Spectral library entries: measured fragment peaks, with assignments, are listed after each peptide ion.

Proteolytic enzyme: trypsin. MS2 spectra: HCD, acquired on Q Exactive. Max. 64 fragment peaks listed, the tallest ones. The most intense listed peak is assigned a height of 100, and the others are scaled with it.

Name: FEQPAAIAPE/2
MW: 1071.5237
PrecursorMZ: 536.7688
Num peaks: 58
84.045 4 E-H2O immonium
84.081 3
86.097 19 L/I immonium
96.771 2
101.071 8 Q immonium
102.055 2 E immonium
110.071 2
120.080 14 F immonium
129.102 3
136.076 3
141.102 3 internal PA-CO
143.118 3
147.112 2
148.059 2 y1
159.091 1
169.097 7 internal PA
175.118 3
185.164 1
187.143 9
197.127 1
207.111 1
213.160 1
215.138 2
217.096 2
219.112 2
227.101 2 y2-H2O
235.107 2
240.133 9 internal PAA
245.112 100 y2
249.122 2 a2
258.107 2 internal EQ
262.117 3
277.117 3 b2
311.171 2
316.148 11 y3
325.221 5
351.165 4
353.216 7 internal PAAI
396.257 3
405.174 4 b3
424.254 5 internal PAAIA
431.191 2
464.247 3
476.241 2
481.274 2
573.262 2 b5
575.308 4
584.282 1
644.299 7 b6
662.338 2
696.830 2
700.357 2
715.337 2
717.387 2
757.383 3 b7
809.406 2
810.412 3 b8-H2O
828.418 4 b8
Estimated confidence: confident

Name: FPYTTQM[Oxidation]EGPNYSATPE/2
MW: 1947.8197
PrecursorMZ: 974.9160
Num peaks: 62
136.075 6 Y immonium
148.059 2 y1
173.090 2 internal AT
175.118 3
199.106 3 internal TP
212.102 4 internal PN
245.112 100 y2
260.123 2 internal SAT
269.123 1 internal GPN
346.159 13 y3
359.190 3
399.187 2 y4-H2O
408.192 2 b3
416.212 8
447.258 3
486.221 3 y5-H2O
529.294 5
619.268 1
641.776 2
642.281 2
675.342 1
691.309 2
723.301 14
738.340 4 b6
749.301 1
749.812 2
758.323 3
789.457 2
821.366 1
844.355 2
853.369 1
885.371 3 b7
934.420 2
958.423 1
965.934 3
966.403 4 p-NH3++
976.578 5
1014.411 6 b8
1015.433 3
1071.429 8 b9
1072.477 3
1265.534 2 b11-NH3
1282.531 6 b11
1445.606 4 b12
1446.635 2
1532.657 2 b13
1533.662 2 b13 iso1
1585.702 2
1586.689 2
1603.693 2 b14
1604.708 2 b14 iso1
1623.734 2
1640.758 2
1660.727 1
1669.720 1
1670.722 2
1676.764 2
1686.713 5 b15-H2O
1687.693 4 b15-NH3
1688.753 2
1704.719 5 b15
1706.754 2
Estimated confidence: confident

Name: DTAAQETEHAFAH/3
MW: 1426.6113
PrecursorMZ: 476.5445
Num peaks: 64
100.076 27
101.071 31 Q immonium
110.071 47 H immonium
115.086 18
120.081 40 F immonium
126.055 13
127.086 16
129.065 14
129.102 40
130.086 13
136.075 17
141.065 15
143.081 16
143.117 26
144.065 70
145.097 67
147.112 30
155.081 20
156.076 76 y1
159.076 28
171.076 16
171.112 12
173.091 45
173.127 12
175.118 46
183.076 12
185.164 54
187.071 16
189.086 86 a2
191.117 12
199.071 61 b2-H2O
200.102 20
201.122 15
210.025 18
213.159 15
215.138 12
217.081 37 b2
218.149 12
227.113 17 y2
258.108 14
258.143 14
270.107 35 b3-H2O
337.682 16
369.682 100
445.217 19 y4
446.232 13
462.199 14 y8-H2O++
494.271 11
526.230 25 y9-H2O++
526.724 56 y9-NH3++
535.232 16 y9++
551.279 35
562.341 22
570.754 39 y10++
582.275 18 y5
606.271 30 y11++
619.852 47
674.360 24
700.357 12
721.387 18
738.354 38
778.406 95
812.365 14 y7
941.408 18 y8
Estimated confidence: confident

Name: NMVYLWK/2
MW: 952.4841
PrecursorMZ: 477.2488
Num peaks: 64
70.066 15
72.081 41 V immonium
84.045 6
84.081 9 K-NH3 immonium
86.097 100 L/I immonium
87.056 9 a1
88.040 14
96.772 6
101.071 5
102.055 3
104.053 6 M immonium
110.071 8
120.080 13
129.102 11 y1-H2O
130.065 4
130.086 5 y1-NH3
136.075 13 Y immonium
143.117 9
147.112 12 y1
153.065 4
157.133 3
159.091 13 W immonium
170.092 34
171.113 4
173.128 4
175.118 13
185.164 9
199.180 42
201.122 4
203.121 3
212.038 3
213.158 5
218.095 25 a2
227.174 43
229.063 7 b2-NH3
229.118 3
235.106 6
246.090 13 b2
263.139 5 internal VY
288.203 3
294.668 3
308.175 22
311.104 6
333.190 26 y2
345.157 5 b3
364.717 9
376.222 6 internal VYL
417.244 3
425.219 4
446.275 10 y3
451.267 3
459.723 4
460.224 6
489.279 7
507.246 4
518.293 5
587.323 6
603.278 4
609.337 27 y4
615.343 50
617.334 8
708.403 22 y5
728.426 30
849.434 5
Estimated confidence: confident